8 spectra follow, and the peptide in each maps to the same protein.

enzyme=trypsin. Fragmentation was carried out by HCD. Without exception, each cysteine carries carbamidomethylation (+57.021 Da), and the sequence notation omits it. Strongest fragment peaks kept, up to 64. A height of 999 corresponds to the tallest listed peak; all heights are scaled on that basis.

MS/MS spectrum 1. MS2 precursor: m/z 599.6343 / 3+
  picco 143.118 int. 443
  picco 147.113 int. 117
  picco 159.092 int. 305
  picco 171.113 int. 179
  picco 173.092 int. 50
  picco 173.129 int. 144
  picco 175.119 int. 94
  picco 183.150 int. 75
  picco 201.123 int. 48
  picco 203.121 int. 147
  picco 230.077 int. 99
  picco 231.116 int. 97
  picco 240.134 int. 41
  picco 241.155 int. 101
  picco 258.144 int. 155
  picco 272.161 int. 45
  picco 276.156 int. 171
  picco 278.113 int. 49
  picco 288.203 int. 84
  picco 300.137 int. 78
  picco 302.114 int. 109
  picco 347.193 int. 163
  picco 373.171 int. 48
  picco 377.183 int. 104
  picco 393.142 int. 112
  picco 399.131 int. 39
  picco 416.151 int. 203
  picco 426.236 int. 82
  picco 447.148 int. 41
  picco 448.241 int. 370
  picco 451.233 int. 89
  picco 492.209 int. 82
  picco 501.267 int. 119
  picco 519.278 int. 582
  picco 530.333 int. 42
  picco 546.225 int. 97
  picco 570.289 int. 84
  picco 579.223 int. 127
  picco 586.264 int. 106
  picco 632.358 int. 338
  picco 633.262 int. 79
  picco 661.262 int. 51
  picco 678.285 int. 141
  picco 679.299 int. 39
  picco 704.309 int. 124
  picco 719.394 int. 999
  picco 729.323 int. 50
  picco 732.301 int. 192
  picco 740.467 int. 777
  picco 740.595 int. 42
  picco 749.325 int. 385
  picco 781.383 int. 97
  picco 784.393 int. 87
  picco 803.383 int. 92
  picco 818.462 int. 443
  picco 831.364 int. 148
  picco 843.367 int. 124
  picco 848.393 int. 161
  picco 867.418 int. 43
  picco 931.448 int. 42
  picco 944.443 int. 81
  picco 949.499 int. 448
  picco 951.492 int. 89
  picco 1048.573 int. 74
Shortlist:
1. AVWDNYVMVSLATAEK, probability 99%
Marked peaks: y1 147.113, y2 276.156, y3 347.193, y4 448.241, y5 519.278, y6 632.358, y7 719.394, y8 818.462, y9 949.499, y10 1048.573, b2 171.113, b5 586.264, b6 749.325, b7 848.393, y2-H2O 258.144, y5-H2O 501.267, b6-NH3 732.301, b7-NH3 831.364, a2 143.118, internal AT 173.092, internal SL-CO 173.129, internal SL 201.123, internal VM-CO 203.121, internal DN 230.077, internal VM 231.116, internal SLA 272.161, internal NY 278.113, internal WD 302.114, internal ATAE 373.171, internal NYV 377.183, internal DNY 393.142, internal DNYV 492.209, internal WDNY 579.223, W immonium 159.092

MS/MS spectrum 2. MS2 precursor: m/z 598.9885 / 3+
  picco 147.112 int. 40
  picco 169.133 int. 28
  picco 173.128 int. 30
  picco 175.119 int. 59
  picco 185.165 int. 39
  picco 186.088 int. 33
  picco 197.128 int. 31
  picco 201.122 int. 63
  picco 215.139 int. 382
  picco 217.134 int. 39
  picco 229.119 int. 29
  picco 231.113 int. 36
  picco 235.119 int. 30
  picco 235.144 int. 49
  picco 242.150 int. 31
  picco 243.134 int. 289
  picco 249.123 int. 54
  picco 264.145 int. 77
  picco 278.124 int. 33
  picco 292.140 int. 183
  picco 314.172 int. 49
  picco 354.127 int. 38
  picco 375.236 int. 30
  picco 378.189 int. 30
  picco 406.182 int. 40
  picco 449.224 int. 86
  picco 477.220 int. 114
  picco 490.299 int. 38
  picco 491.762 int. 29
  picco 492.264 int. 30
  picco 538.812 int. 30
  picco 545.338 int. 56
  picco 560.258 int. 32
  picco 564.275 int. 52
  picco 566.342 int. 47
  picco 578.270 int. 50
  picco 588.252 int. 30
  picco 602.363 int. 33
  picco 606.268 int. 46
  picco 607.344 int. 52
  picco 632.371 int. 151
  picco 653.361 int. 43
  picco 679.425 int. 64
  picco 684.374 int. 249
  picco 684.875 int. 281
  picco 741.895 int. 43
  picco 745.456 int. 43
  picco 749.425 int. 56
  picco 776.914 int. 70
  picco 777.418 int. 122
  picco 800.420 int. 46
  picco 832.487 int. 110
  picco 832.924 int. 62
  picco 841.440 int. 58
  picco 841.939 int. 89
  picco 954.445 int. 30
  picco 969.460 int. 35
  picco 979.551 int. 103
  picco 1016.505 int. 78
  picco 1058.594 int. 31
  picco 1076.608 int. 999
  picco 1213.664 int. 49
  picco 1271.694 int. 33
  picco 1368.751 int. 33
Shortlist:
1. IEANPGHPFSISGLSIR, probability 99%
Marked peaks: y1 175.119, y3 375.236, y5 545.338, y6 632.371, y7 745.456, y8 832.487, y9 979.551, y10 1076.608, y10^2 538.812, y11 1213.664, y11^2 607.344, y13^2 684.374, y15^2 776.914, y16^2 841.440, b2 243.134, b3 314.172, y10-H2O 1058.594, y16-NH3^2 832.924, b6-H2O 564.275, a2 215.139, internal SI-CO 173.128, internal AN 186.088, internal SI 201.122, internal HP 235.119, internal PGH 292.140, internal NPGH 406.182, y13^2 M+1 684.875, y15^2 M+1 777.418, y16^2 M+1 841.939

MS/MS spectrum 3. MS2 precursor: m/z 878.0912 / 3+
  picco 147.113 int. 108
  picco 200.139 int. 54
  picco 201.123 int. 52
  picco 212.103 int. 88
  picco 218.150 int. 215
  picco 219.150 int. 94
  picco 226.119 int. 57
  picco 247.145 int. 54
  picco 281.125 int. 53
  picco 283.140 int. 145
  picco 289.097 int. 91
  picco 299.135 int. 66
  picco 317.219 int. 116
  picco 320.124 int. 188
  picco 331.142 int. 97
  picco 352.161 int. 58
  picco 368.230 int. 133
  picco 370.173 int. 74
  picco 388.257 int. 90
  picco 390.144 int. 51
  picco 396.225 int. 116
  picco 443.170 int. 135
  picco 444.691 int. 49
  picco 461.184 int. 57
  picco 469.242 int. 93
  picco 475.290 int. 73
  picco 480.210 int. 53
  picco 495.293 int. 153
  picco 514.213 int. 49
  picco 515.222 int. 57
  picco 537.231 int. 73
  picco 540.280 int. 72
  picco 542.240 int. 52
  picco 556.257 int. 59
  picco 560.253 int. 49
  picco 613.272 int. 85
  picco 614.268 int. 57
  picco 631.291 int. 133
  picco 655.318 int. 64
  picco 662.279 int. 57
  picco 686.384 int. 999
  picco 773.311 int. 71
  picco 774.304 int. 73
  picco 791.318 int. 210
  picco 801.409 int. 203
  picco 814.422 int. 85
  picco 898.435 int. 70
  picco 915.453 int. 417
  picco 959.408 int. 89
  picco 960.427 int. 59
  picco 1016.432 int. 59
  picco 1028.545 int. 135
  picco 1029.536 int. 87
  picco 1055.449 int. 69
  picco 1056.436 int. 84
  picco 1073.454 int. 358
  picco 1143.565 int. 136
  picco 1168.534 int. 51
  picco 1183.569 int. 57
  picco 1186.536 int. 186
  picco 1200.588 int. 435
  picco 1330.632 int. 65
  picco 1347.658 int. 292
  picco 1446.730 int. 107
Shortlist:
1. VACQTACPAGGIVFGDLNDPNSAVAK, probability 99%
Marked peaks: y1 147.113, y2 218.150, y3 317.219, y4 388.257, y5 475.290, y7 686.384, y8 801.409, y9 915.453, y10 1028.545, y11 1143.565, y12 1200.588, y13 1347.658, y14 1446.730, b3 331.142, b5 560.253, b6 631.291, b7 791.318, b9 959.408, b10 1016.432, b11 1073.454, b12 1186.536, y2-H2O 200.139, y2-NH3 201.123, y9-NH3 898.435, y12-NH3 1183.569, y13-NH3 1330.632, b5-H2O 542.240, b6-H2O 613.272, b6-NH3 614.268, b7-H2O 773.311, b11-H2O 1055.449, b11-NH3 1056.436, b12-H2O 1168.534, internal PN 212.103, internal VF-CO 219.150, internal PAG 226.119, internal VF 247.145, internal PNS-H2O 281.125, internal PAGG 283.140, internal CQ 289.097, internal PNS 299.135, internal FGD 320.124, internal PNSA 370.173, internal CQT 390.144, internal PAGGI 396.225, internal ACQT 461.184, internal PNSAV 469.242, internal PAGGIV 495.293, internal PNSAVA 540.280

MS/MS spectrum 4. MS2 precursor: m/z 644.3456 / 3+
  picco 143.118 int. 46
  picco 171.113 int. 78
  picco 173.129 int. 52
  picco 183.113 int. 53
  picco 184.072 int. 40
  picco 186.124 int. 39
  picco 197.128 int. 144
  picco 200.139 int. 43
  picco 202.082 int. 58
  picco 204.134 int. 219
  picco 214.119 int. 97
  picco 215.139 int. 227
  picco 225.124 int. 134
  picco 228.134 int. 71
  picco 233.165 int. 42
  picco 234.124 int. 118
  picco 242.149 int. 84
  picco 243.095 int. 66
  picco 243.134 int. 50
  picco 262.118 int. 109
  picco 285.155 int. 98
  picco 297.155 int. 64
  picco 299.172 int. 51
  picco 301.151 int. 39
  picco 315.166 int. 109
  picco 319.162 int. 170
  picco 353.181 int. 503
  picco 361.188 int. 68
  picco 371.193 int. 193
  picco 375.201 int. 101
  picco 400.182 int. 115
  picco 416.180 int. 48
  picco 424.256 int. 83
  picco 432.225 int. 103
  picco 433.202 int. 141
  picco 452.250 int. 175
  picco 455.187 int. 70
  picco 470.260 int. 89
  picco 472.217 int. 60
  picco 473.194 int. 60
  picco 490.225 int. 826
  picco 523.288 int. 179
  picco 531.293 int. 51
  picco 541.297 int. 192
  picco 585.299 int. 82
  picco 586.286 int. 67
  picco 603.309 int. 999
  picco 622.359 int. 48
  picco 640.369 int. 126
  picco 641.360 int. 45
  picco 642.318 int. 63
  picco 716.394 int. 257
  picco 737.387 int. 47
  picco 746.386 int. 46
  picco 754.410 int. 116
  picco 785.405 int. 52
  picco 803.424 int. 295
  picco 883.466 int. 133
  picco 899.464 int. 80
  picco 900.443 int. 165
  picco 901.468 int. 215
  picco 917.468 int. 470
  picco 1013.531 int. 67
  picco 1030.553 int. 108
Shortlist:
1. ELQVAVNFLNSILGNDGK, probability 99%
Marked peaks: y2 204.134, y3 319.162, y4 433.202, y5 490.225, y6 603.309, y7 716.394, y8 803.424, y9 917.468, y10 1030.553, b2 243.134, b3 371.193, b4 470.260, b5 541.297, b6 640.369, b7 754.410, y2-H2O 186.124, y3-H2O 301.151, y4-NH3 416.180, y5-H2O 472.217, y5-NH3 473.194, y6-H2O 585.299, y6-NH3 586.286, y9-H2O 899.464, y9-NH3 900.443, y10-NH3 1013.531, b2-H2O 225.124, b3-H2O 353.181, b4-H2O 452.250, b5-H2O 523.288, b6-H2O 622.359, b7-NH3 737.387, b8-H2O 883.466, a2 215.139, internal VA-CO 143.118, internal VA 171.113, internal NS-H2O 184.072, internal QV-CO 200.139, internal NS 202.082, internal VN 214.119, internal QV 228.134, internal NF-CO 234.124, internal LQ 242.149, internal NF 262.118, internal AVN 285.155, internal LNS-H2O 297.155, internal QVA 299.172, internal LNS 315.166, internal VNF 361.188, internal NFL 375.201, internal LGND 400.182, internal AVNF 432.225

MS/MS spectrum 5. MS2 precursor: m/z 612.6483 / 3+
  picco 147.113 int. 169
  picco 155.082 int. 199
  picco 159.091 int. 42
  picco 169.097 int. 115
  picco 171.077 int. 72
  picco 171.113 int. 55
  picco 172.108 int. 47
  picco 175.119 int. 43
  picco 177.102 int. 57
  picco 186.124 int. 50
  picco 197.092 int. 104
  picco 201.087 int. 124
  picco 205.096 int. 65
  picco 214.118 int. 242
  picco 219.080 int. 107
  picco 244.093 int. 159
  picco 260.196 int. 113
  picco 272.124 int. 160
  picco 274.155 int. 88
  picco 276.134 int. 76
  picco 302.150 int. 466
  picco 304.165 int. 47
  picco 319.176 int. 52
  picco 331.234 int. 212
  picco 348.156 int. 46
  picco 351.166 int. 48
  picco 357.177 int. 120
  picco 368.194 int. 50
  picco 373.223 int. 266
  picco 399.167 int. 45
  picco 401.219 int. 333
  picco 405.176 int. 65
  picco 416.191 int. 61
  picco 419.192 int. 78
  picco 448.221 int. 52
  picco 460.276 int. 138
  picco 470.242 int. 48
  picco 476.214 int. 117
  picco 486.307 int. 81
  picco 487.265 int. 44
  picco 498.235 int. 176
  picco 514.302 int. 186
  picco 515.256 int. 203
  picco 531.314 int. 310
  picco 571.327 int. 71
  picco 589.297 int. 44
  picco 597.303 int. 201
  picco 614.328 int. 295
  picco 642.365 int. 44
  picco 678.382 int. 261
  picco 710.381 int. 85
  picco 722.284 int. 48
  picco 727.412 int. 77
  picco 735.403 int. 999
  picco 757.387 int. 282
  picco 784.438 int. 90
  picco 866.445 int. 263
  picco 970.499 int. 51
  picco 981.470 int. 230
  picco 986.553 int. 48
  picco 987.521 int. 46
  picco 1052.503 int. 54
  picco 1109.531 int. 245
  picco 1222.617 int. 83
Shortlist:
1. VNPGFVLGADMGFAEAIK, probability 99%
Marked peaks: y1 147.113, y2 260.196, y3 331.234, y4 460.276, y5 531.314, y6 678.382, y7 735.403, y8 866.445, y9 981.470, y10 1052.503, y11 1109.531, y12 1222.617, b2 214.118, b4 368.194, b5 515.256, b6 614.328, b7 727.412, b8 784.438, b10 970.499, b2-NH3 197.092, b4-NH3 351.166, b5-NH3 498.235, b6-NH3 597.303, b7-NH3 710.381, a2 186.124, a5 487.265, internal PG 155.082, internal LG 171.113, internal GF-CO 177.102, internal AE 201.087, internal GF 205.096, internal GAD 244.093, internal AEA 272.124, internal GFA 276.134, internal PGF 302.150, internal GFV 304.165, internal FAE 348.156, internal LGAD 357.177, internal PGFV 401.219, internal GFAE 405.176, internal NPGF 416.191, internal FAEA 419.192, internal PGFVL 514.302, internal PGFVLG 571.327

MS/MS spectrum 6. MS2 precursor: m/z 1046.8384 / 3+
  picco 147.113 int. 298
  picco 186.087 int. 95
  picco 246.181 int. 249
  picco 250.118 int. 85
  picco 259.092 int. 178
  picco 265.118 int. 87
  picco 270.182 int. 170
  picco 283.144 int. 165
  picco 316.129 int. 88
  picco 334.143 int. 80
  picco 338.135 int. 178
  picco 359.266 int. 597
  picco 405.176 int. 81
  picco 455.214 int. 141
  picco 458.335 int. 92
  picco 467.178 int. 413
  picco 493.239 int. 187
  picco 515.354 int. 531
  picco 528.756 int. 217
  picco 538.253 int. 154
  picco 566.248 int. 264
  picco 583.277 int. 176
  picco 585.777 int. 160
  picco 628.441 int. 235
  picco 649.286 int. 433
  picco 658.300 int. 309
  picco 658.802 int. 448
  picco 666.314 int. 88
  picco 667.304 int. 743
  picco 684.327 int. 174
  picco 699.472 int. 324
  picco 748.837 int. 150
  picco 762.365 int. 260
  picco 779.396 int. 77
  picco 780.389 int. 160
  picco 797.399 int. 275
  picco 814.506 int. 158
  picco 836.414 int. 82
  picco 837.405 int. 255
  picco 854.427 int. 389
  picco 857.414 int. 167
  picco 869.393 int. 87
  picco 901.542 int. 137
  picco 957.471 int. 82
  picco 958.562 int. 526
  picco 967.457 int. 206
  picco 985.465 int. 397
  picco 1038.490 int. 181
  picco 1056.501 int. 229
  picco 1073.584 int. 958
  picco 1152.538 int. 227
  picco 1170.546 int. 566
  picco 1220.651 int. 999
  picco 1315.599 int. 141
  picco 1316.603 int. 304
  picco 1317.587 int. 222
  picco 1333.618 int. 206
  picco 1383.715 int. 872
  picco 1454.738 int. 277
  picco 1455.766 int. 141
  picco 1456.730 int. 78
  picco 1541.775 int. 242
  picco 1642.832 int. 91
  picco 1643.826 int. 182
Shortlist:
1. QPEEVTLGMANYYTSAYFDGSDALGVLVK, probability 99%
Marked peaks: y1 147.113, y2 246.181, y3 359.266, y4 458.335, y5 515.354, y6 628.441, y7 699.472, y8 814.506, y9 901.542, y10 958.562, y11 1073.584, y12 1220.651, y13 1383.715, y14 1454.738, y15 1541.775, y16 1642.832, b5 583.277, b6 684.327, b7 797.399, b8 854.427, b9 985.465, b10 1056.501, b11 1170.546, b12 1333.618, b3-NH3 338.135, b4-NH3 467.178, b5-NH3 566.248, b6-H2O 666.314, b6-NH3 667.304, b7-H2O 779.396, b7-NH3 780.389, b8-H2O 836.414, b8-NH3 837.405, b9-H2O 967.457, b10-H2O 1038.490, b11-H2O 1152.538, b12-H2O 1315.599, b12-NH3 1316.603, a9 957.471, internal AN 186.087, internal EE 259.092, internal YT 265.118, internal LGV 270.182, internal PEEV 455.214

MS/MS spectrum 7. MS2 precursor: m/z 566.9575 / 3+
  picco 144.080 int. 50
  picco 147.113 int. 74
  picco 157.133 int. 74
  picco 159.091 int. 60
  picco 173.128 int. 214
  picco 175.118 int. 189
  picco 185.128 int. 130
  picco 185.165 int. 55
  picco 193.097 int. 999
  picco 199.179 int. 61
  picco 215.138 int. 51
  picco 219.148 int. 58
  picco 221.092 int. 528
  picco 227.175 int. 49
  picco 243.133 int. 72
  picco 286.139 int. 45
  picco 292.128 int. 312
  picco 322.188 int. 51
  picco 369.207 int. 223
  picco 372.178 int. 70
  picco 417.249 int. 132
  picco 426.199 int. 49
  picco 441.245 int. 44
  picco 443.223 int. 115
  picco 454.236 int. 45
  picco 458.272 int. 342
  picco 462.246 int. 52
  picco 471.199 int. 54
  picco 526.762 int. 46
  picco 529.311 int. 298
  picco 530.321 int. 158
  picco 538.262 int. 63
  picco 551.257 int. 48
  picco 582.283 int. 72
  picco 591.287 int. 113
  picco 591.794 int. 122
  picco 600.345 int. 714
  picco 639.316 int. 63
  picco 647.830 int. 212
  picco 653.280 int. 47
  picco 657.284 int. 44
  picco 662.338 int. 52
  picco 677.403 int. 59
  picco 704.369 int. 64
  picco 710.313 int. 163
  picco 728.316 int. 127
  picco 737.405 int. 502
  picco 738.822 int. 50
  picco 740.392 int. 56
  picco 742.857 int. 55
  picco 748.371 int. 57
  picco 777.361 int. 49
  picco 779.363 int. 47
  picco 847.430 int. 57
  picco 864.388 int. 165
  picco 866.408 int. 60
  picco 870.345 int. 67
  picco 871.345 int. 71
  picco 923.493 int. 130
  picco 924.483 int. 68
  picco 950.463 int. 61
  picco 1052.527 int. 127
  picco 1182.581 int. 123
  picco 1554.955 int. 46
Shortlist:
1. GYALLEEWHAAPSVR, probability 99%
Marked peaks: y1 175.118, y4 458.272, y5 529.311, y6 600.345, y7 737.405, y7^2 369.207, y8 923.493, y8^2 462.246, y9 1052.527, y9^2 526.762, y10^2 591.287, y11^2 647.830, y12^2 704.369, b2 221.092, b3 292.128, y4-NH3 441.245, y10-H2O^2 582.283, y11-NH3^2 639.316, a2 193.097, internal AL-CO 157.133, internal AL 185.128, internal LL-CO 199.179, internal LE-CO 215.138, internal LL 227.175, internal LE 243.133, internal LEE 372.178, W immonium 159.091

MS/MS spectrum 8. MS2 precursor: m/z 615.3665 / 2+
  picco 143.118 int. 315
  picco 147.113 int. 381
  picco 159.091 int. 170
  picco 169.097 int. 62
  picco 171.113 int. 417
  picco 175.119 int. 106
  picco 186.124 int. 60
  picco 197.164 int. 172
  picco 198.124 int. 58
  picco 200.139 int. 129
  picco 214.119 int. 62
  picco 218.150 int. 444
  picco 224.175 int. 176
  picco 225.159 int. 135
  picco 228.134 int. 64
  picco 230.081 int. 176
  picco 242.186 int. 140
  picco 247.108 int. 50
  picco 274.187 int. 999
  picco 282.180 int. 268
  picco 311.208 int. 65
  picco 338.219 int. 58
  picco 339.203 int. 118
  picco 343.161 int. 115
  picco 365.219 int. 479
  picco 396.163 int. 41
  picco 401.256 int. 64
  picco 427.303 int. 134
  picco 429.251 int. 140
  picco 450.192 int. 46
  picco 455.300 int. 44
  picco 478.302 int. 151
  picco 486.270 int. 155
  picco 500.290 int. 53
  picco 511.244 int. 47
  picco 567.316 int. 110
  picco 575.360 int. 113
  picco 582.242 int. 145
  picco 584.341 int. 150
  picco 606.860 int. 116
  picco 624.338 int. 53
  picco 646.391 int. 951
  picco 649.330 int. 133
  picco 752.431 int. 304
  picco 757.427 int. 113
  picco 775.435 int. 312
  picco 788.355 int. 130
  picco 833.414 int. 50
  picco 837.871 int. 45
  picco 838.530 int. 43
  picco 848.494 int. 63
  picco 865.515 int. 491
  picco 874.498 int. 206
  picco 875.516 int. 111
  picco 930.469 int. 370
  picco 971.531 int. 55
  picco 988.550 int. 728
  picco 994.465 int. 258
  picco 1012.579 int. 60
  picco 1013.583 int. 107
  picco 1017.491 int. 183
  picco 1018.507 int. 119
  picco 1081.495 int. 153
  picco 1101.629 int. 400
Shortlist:
1. KLNVEPALFAK, probability 99%
Marked peaks: y1 147.113, y2 218.150, y3 365.219, y4 478.302, y6 646.391, y7 775.435, y8 874.498, y9 988.550, y10 1101.629, b2 242.186, b4 455.300, b5 584.341, b7 752.431, b8 865.515, b9 1012.579, y2-H2O 200.139, y7-H2O 757.427, b2-H2O 224.175, b2-NH3 225.159, b3-H2O 338.219, b3-NH3 339.203, b5-NH3 567.316, b8-NH3 848.494, a4 427.303, internal PA 169.097, internal NV-CO 186.124, internal NV 214.119, internal LN 228.134, internal PAL 282.180, internal NVE 343.161, internal PALF 429.251, internal PALFA 500.290
Further peaks fit a co-eluting peptide: VAVWGNHSPTM[Oxidation]YPDVR (3+), giving b2 171.113, y1 175.119, y2 274.187, y4 486.270, y5 649.330, y8 994.465, y9 1081.495

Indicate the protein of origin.
Molybdopterin oxidoreductase (B9G79_10835, A0A1Z3N9A3, Bdellovibrio bacteriovorus).

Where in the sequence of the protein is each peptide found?
QPEEVTLGMANYYTSAYFDGSDALGVLVK (96-124), IEANPGHPFSISGLSIR (133-149), KLNVEPALFAK (361-371), ELQVAVNFLNSILGNDGK (399-416), VNPGFVLGADMGFAEAIK (454-471), AVWDNYVMVSLATAEK (648-663), VACQTACPAGGIVFGDLNDPNSAVAK (970-995), GYALLEEWHAAPSVR (1003-1017).

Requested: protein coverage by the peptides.
The protein has 1045 residues and they cover 150 of them (14%).